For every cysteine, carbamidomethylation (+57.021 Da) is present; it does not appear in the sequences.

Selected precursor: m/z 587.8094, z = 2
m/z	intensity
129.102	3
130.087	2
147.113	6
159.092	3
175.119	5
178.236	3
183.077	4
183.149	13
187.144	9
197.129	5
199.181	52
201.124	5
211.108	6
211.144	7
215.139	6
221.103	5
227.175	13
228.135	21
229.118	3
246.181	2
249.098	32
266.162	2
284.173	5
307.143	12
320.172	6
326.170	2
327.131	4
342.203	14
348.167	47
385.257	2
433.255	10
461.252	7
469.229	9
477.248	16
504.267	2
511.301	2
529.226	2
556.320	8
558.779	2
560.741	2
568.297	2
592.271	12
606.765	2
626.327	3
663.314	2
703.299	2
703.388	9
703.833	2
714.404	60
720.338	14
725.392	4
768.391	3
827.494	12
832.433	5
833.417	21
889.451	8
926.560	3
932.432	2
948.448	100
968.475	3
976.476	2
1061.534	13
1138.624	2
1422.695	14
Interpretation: LIDIQDGLCK, 99%
Modified residues: only the fixed ones
Precursor error: -1.8 ppm
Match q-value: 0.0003
Protein match: Cysteine-rich with EGF-like domain protein 2 isoform X1 (LOC113494581, A0A7E5VKD6)
Precursor neutral mass: 1173.604 Da
Stretches of unproven order: G7-L8
Fragment matches: {"y8": 948.448, "a2": 199.181, "y7": 833.417, "y4": 477.248, "y6": 720.338, "b3": 342.203, "b2": 227.175, "y9": 1061.534, "y2": 307.143, "y5": 592.271, "y1": 147.113, "int. ID-CO": 201.124, "y1-H2O": 129.102, "int. ID": 229.118, "y1-NH3": 130.087, "y6-NH3": 703.299}

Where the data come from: Species in the dataset: Spodoptera frugiperda and Trichoplusia ni. Digestion was done with trypsin. Fragment peaks have been charge-reduced to 1+ wherever their charge could be determined.